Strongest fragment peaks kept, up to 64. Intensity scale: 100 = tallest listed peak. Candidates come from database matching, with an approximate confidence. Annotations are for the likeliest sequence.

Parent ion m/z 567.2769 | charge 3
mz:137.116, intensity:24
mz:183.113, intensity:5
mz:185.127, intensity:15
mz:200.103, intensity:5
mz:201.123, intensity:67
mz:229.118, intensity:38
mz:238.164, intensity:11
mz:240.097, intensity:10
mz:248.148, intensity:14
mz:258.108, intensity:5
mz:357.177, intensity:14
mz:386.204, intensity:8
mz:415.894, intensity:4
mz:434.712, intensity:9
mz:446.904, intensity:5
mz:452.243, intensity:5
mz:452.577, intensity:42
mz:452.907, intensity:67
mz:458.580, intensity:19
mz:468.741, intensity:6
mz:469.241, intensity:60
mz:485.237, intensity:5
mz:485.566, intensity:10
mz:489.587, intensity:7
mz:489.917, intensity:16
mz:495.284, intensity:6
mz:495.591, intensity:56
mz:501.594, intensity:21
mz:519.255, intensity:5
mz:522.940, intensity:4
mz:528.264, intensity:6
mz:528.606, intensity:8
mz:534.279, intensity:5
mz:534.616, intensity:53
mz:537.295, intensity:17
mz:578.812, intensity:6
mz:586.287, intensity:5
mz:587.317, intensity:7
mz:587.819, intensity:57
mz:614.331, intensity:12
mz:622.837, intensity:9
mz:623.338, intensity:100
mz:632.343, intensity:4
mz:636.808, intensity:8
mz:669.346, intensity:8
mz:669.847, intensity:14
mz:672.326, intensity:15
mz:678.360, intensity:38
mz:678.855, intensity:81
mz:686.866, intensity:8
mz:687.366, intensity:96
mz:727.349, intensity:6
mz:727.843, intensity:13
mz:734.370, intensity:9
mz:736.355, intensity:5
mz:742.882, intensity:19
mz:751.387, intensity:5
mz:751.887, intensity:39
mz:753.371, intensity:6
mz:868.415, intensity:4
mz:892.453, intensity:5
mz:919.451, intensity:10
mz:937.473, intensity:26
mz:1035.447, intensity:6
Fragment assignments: y1 185.127; internal QA 200.103; a2 201.123; b2 229.118; internal TK[+8.0142] 238.164; internal EQ-H2O 240.097; y4^2 248.148; internal EQ 258.108; b3 357.177; y6^2 386.204; y8-H3PO4^2 469.241; p-H3PO4^3 534.616; y9-H3PO4^2 537.295; y9^2 586.287; y10-H3PO4^2 587.819; y11-H3PO4^2 623.338; y10^2 636.808; y11^2 672.326; y12-H3PO4^2 687.366; y12-H2O^2 727.349; y12-NH3^2 727.843; y12^2 736.355; y13-H3PO4^2 751.887; y8-H3PO4 937.473; y8 1035.447
Proposed peptide: VEQATK[+8.0142]PS[+79.9663]FESGR[+10.0083]R[+10.0083] - 0.95
Formula: C49[13C]18H111N12[15N]10O26P | Monoisotopic mass: 1698.8085 Da | Share of listed intensity explained: 55% | Order not fixed by the main ion series: V1-E2, P7-S8, F9-E10, S11-R13

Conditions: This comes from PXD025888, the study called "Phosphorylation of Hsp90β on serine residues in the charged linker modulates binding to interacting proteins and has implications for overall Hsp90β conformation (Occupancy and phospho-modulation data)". Sample source (organism): Homo sapiens. Instrument for these spectra: Orbitrap Fusion.